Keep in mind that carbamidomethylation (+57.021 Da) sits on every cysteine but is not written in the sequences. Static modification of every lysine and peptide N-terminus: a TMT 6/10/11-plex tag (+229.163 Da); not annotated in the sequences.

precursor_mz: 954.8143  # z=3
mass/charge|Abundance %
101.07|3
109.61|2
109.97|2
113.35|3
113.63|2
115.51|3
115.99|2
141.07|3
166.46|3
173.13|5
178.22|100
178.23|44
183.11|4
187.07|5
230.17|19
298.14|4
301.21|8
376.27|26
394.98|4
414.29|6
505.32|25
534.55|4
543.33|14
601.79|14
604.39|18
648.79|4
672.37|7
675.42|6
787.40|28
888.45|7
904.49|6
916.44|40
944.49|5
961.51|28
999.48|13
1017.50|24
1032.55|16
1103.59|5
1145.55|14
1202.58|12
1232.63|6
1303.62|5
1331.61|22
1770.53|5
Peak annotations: {"376.27": "y1 +K", "505.32": "y2 +E", "604.39": "y3 +V", "675.42": "y4 +A", "904.49": "y6 +DN", "961.51": "y7 +G", "1032.55": "y8 +A", "1103.59": "y9 +A", "1232.63": "y10 +E", "301.21": "b1 +A", "414.29": "b2 +L", "543.33": "b3 +E", "672.37": "b4 +E", "787.40": "b5 +D", "916.44": "b6 +E", "1017.50": "b7 +T", "1145.55": "b8 +Q", "1202.58": "b9 +G", "1331.61": "b10 +E", "944.49": "y7-NH3", "999.48": "b7-H2O", "888.45": "a6", "1303.62": "a10", "187.07": "internal GE", "101.07": "immonium Q", "230.17": "cleaved tag"}
ID: ALEEDETQGEVSLEAAGDNAVEK
Estimated probability: 99%
Modified residues: only the fixed ones
Theoretical neutral mass: 2861.4184 Da
Bonds covered: 19 of 22
Protein's organism: Rattus norvegicus
Order taken from the database: V11-L13, D18-N19

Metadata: The sample is from Rattus norvegicus. Digestion: trypsin. Which instrument and fragmentation? Q Exactive and HCD.